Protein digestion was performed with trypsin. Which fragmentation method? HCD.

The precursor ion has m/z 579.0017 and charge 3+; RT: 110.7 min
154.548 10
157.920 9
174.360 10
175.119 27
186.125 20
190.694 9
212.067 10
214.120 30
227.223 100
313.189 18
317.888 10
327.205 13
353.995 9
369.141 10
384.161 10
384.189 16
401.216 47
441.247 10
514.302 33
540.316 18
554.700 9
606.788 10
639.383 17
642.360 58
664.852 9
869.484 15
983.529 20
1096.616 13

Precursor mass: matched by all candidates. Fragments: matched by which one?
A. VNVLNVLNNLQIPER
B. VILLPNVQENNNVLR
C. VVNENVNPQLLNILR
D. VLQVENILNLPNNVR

Choose A, VNVLNVLNNLQIPER. Matched b and y fragment ions: 11 for A, 1 for B, 2 for C and 1 for D.

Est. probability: 99%
Marked peaks: 175.119 y_1; 401.216 y_3; 514.302 y_4; 642.360 y_5; 869.484 y_7; 983.529 y_8; 1096.616 y_9; 214.120 b_2; 313.189 b_3; 540.316 b_5; 639.383 b_6; 384.189 y_3-17; 186.125 a_2; 327.205 internal-NVL; 441.247 internal-NVLN